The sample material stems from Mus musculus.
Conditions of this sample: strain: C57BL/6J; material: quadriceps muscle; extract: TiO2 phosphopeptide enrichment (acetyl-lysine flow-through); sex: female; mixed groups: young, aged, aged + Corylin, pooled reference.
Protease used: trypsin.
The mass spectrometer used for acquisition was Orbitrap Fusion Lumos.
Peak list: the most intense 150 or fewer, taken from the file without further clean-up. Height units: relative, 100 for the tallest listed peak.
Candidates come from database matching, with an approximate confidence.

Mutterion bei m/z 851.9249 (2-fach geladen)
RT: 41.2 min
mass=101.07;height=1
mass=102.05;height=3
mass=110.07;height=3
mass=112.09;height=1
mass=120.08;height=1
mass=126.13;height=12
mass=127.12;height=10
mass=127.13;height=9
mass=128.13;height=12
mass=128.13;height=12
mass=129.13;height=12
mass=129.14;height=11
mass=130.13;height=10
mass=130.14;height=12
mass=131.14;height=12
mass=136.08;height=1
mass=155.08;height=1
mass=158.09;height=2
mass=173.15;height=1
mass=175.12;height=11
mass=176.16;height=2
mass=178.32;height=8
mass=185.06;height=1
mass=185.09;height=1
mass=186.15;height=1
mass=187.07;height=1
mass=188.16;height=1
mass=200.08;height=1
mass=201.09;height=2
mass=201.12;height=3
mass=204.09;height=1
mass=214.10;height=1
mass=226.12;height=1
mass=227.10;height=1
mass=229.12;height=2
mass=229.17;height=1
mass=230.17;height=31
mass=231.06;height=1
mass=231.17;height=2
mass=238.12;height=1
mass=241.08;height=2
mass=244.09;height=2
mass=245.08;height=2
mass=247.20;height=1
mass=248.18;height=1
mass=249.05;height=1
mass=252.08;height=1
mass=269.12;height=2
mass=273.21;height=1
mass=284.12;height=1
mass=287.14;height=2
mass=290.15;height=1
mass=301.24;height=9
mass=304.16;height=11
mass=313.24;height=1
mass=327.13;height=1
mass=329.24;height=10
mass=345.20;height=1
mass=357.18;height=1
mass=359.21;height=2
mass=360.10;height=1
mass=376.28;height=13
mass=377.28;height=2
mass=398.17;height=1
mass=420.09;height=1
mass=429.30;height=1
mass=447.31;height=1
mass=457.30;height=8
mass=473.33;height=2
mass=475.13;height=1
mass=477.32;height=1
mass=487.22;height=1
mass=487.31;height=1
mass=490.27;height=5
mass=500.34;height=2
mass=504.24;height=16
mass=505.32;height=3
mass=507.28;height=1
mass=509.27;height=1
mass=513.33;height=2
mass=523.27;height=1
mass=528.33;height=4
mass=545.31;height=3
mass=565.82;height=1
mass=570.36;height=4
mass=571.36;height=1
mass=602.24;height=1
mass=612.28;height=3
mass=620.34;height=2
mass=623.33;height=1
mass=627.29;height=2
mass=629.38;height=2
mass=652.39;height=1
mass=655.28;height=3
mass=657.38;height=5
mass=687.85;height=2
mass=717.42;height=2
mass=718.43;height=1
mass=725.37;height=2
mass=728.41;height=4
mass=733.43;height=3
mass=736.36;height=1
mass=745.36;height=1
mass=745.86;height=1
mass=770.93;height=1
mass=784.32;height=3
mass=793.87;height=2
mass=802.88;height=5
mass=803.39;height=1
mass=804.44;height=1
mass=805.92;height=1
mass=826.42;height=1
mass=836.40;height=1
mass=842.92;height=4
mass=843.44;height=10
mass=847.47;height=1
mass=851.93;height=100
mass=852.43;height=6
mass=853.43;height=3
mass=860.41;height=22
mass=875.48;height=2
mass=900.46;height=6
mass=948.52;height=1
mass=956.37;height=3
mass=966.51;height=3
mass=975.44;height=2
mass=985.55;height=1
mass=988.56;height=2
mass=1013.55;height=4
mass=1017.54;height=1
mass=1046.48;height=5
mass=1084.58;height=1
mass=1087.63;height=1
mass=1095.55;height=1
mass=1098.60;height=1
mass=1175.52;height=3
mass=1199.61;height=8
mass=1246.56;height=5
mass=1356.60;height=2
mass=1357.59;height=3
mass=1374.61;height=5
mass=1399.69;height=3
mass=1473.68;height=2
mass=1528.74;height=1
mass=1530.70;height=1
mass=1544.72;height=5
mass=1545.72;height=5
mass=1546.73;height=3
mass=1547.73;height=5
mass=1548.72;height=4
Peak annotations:
y1 +R	175.12
y2 +E	304.16
y4 +AE	504.24
y8	860.41
y9 +D	975.44
y10 +A	1046.48
y11 +E	1175.52
y12 +A	1246.56
y13 +Q	1374.61
b1 +[TMT6plex]-V	329.24
b2 +Q	457.30
b3 +A	528.33
b4 +E	657.38
b5 +A	728.41
b6 +D	843.44
b7 +G	900.46
b8 +L	1013.55
b9 +A	1084.58
b10 +D	1199.61
b12 +AE	1399.69
b13 +E	1528.74
y1-17	158.09
y2-17	287.14
y4-17	487.22
y5-17	602.24
y13-18	1356.60
y13-17	1357.59
b6-17	826.42
a1	301.24
a2	429.30
a3	500.34
a4	629.38
a8	985.55
prec-18^2+	842.92
prec^2+	851.93
int AD	187.07
int AE	201.09
int ADG	244.09
int ADGL	357.18
immonium Q	101.07
immonium E	102.05
immonium R-17	112.09
cleaved tag	230.17
reporter	126.13
reporter	127.12
reporter	127.13
reporter	128.13
reporter	128.13
reporter	129.13
reporter	129.14
reporter	130.13
reporter	130.14
reporter	131.14
cleaved tag isotope	231.17
prec^2+ isotope	852.43
Sequence: [TMT6plex]-VQAEADGLADAEER, 0.99
PTMs: a TMT 6/10/11-plex tag on the N-terminus
Monoisotopic mass: 1701.8372 Da
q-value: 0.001
Organism: Mus musculus
Measured neutral mass: 1701.835 Da
Stretches of unproven order: A11-E12